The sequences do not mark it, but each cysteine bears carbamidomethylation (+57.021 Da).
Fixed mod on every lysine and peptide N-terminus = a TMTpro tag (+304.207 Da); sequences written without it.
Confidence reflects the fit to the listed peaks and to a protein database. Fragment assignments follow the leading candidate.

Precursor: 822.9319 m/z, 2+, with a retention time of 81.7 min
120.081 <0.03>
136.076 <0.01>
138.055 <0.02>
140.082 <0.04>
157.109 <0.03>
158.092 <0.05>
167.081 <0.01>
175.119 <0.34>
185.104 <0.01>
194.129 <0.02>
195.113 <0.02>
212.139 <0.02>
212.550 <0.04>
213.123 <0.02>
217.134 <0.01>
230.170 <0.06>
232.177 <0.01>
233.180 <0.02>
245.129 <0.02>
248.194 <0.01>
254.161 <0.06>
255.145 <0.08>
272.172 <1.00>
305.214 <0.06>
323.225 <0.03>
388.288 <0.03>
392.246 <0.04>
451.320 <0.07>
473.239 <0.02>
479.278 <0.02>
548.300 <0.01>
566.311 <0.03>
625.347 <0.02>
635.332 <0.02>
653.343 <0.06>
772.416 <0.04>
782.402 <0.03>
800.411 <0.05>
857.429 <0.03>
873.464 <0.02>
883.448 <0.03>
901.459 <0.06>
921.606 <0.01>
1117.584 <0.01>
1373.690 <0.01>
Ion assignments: y1+ +R (175.119), y2+ +P (272.172), b1+ +S (392.246), b2+ +S (479.278), b3+ +S (566.311), b4+ +S (653.343), b5+ +F (800.411), b6+ +T (901.459), b10+ (1373.690), y1-H2O+ (157.109), y1-NH3+ (158.092), y2-H2O+ (254.161), y2-NH3+ (255.145), b3-H2O+ (548.300), b4-H2O+ (635.332), b5-H2O+ (782.402), b6-H2O+ (883.448), a4+ (625.347), a5+ (772.416), a6+ (873.464), int PF-CO (217.134), int PF (245.129), int PFID (473.239), F immonium (120.081), intact tag (305.214)
Candidate sequences:
1. SSSSFTPFIDPR - firm, 99%
PTMs: only the fixed ones
Mass error: +0.8 ppm
Backbone bonds with an ion: 8 of 11
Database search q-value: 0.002
Order taken from the database: P7-D10

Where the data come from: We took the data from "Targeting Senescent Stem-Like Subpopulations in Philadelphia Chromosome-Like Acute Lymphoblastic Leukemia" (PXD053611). The analysed material came from Mus musculus. Proteins were proteolysed with trypsin. Spectra from Q Exactive HF, fragmentation method HCD.